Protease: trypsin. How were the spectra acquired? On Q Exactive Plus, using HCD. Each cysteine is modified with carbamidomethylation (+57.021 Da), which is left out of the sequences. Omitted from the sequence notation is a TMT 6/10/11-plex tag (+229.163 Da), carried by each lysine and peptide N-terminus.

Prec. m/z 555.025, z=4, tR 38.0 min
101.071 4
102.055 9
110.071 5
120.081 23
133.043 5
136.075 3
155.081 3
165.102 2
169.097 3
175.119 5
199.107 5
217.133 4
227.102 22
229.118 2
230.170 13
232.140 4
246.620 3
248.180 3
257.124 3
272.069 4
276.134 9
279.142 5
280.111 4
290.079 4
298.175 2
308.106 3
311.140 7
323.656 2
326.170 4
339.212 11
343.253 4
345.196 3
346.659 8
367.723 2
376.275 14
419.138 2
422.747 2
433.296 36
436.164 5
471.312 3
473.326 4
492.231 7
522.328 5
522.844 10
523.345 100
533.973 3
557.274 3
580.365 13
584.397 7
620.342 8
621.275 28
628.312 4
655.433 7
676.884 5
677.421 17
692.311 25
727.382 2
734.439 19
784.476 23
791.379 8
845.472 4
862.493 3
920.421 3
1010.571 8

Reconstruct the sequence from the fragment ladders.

The precursor is at m/z 555.025, its charge is 4+, and its neutral mass is 2216.071 Da.

y ladder as read from the C-terminus, with water plus a proton (19.018) as the base:
y1 376.275: +357.257 = K(+229.16)
y2 433.296: +57.021 = G
y3 580.365: +147.069 = F
y4 677.421: +97.056 = P
y5 734.439: +57.018 = G
y6 862.493: +128.054 = Q
Taking the last y ion from MH+ leaves 1354.59 = an open gap

Beginning at a proton (1.007), read the b ions from the N-terminus:
b1 345.196: +344.189 = D with the terminal +229.16
b2 492.231: +147.035 = M(+15.99)
b3 621.275: +129.044 = E
b4 692.311: +71.036 = A
b5 791.379: +99.068 = V
b6 920.421: +129.042 = E

Given the precursor mass, the b ion at 920.421 and the y ion at 862.493 break bonds that are 435.17 apart: an open gap

From these steps alone: DM(ox)EAVE[gap 435.17]QGPFGK.

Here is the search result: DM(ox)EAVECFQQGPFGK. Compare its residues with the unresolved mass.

435.17 Da is C(cam)FQ, whose residues add up to 435.158.
The peptide's calculated mass is 2216.065 Da.

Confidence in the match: confident, 99%
Annotated peaks: 101.071 [Imm-Q], 102.055 [Imm-E], 120.081 [Imm-F], 133.043 [Imm-C(cam)], 230.170 [tag ion], 339.212 [y4^2+], 345.196 [b1], 367.723 [y5^2+], 376.275 [y1], 433.296 [y2], 436.164 [int. CFQ], 492.231 [b2], 557.274 [b3-CH4SO], 580.365 [y3], 621.275 [b3], 628.312 [b4-CH4SO], 677.421 [y4], 692.311 [b4], 727.382 [b5-CH4SO], 734.439 [y5], 791.379 [b5], 845.472 [y6-NH3], 862.493 [y6], 920.421 [b6]